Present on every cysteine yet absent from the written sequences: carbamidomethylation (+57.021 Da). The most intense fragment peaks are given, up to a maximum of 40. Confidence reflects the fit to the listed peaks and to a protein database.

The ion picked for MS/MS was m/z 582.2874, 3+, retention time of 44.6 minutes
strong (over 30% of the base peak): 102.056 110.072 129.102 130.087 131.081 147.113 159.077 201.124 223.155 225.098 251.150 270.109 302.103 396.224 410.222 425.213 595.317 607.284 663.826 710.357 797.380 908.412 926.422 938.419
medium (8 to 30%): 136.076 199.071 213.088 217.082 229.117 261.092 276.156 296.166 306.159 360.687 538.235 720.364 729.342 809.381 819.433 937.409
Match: HIKPDEVESDGISYR
Confidence: 99%
Also possible: none in contention
Elemental formula: C75H117N21O27
Monoisotopic mass: 1743.8428 Da
Backbone bonds with an ion: 8 of 14
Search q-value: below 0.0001
Residues whose order the peaks leave open: H1-I2, K3-D5, G11-I12, S13-R15
Peak annotations:
110.072 immonium H
595.317 y5
797.380 y7
926.422 y8
425.213 y3
710.357 y6
251.150 b2
102.056 immonium E
223.155 a2
908.412 y8-H2O
201.124 IS internal
410.222 b7++
213.088 PD internal
136.076 immonium Y
199.071 ES-H2O internal
296.166 b5++
720.364 b6
217.082 ES internal
819.433 b7
360.687 b6++
229.117 EV internal

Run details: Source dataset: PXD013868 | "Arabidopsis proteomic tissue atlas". The sample was taken from Arabidopsis thaliana. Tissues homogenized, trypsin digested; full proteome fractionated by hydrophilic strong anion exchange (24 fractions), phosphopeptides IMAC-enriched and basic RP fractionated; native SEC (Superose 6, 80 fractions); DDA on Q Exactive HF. Sample details: strain: Columbia-0; genotype: wild type. Digestion enzyme: trypsin. Spectra were acquired by HCD fragmentation; the instrument was Q Exactive HF.